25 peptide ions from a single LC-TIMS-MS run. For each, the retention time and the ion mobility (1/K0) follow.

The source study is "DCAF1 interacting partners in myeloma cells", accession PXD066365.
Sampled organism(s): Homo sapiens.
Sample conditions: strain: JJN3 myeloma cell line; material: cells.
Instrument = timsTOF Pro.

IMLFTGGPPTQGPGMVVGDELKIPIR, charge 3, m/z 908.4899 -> 1/K0 1.000, RT 104.0 min
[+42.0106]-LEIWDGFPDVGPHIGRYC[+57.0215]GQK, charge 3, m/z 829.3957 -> 1/K0 0.987, RT 103.6 min
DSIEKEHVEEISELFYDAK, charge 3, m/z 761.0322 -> 1/K0 0.916, RT 92.0 min
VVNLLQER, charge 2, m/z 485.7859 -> 1/K0 0.823, RT 56.0 min
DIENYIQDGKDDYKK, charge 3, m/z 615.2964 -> 1/K0 0.820, RT 56.9 min
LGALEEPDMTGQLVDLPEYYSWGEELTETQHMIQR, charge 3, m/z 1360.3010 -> 1/K0 1.185, RT 111.7 min
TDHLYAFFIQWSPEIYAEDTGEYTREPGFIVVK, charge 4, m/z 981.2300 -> 1/K0 1.055, RT 110.7 min
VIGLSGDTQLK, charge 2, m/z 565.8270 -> 1/K0 0.895, RT 59.2 min
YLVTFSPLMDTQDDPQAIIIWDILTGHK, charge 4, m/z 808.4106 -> 1/K0 0.995, RT 118.4 min
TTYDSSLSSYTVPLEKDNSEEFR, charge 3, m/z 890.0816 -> 1/K0 0.947, RT 84.5 min
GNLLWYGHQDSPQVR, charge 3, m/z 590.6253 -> 1/K0 0.838, RT 65.3 min
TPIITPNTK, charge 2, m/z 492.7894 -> 1/K0 0.803, RT 41.5 min
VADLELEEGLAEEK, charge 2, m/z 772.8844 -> 1/K0 1.018, RT 77.1 min
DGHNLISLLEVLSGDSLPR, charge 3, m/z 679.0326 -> 1/K0 0.956, RT 114.5 min
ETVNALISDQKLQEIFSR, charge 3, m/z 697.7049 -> 1/K0 0.893, RT 96.0 min
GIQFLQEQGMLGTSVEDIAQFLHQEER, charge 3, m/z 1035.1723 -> 1/K0 1.054, RT 113.4 min
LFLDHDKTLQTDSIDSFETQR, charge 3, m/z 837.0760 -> 1/K0 0.938, RT 82.5 min
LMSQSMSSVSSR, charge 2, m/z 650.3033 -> 1/K0 0.936, RT 43.2 min
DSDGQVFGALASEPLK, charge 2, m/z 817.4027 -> 1/K0 1.042, RT 89.8 min
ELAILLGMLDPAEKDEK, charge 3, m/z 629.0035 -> 1/K0 0.915, RT 102.7 min
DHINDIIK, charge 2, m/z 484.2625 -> 1/K0 0.803, RT 43.4 min
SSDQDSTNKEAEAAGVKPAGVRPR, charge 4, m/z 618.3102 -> 1/K0 0.902, RT 37.1 min
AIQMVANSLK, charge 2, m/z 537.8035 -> 1/K0 0.887, RT 55.0 min
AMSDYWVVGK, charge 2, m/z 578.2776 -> 1/K0 0.864, RT 74.2 min
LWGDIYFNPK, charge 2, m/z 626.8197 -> 1/K0 0.953, RT 90.7 min